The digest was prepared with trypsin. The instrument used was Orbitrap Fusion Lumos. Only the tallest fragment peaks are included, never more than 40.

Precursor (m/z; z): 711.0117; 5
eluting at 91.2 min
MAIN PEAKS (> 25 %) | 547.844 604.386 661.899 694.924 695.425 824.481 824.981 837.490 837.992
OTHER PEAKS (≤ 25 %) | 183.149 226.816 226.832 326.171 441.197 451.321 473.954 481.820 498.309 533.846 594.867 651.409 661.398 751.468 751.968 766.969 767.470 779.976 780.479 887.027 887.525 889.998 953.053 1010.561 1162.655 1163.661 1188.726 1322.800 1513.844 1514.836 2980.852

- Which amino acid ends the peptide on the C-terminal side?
  Arginine (R)

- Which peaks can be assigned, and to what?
  326.171 internal-IDP | 441.197 internal-DPLD | 481.820 y(5)^2 | 498.309 b(4)^2 | 547.844 b(5)^2 | 594.867 y(7)^2 | 604.386 b(6)^2 | 651.409 y(8)^2 | 661.899 b(7)^2 | 694.924 y(9)^2 | 695.425 y(9)^2 isotope | 751.468 y(10)^2 | 751.968 y(10)^2 isotope | 766.969 b(9)^2 | 767.470 b(9)^2 isotope | 779.976 y(11)^2 | 780.479 y(11)^2 isotope | 824.481 b(10)^2 | 824.981 b(10)^2 isotope | 837.490 y(12)^2 | 837.992 y(12)^2 isotope | 887.027 y(13)^2 | 887.525 y(13)^2 isotope | 889.998 b(11)^2 | 1188.726 y(7) | 1322.800 b(7)

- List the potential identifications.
  * [+304.2071]-SK[+304.2071]GNVIDPLDMVDGISLPELLEK[+304.2071]R [high]

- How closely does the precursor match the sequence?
  The error is -1.1 ppm, given a calculated m/z of 711.0125.

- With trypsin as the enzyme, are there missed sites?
  2 skipped, after K2 and K23.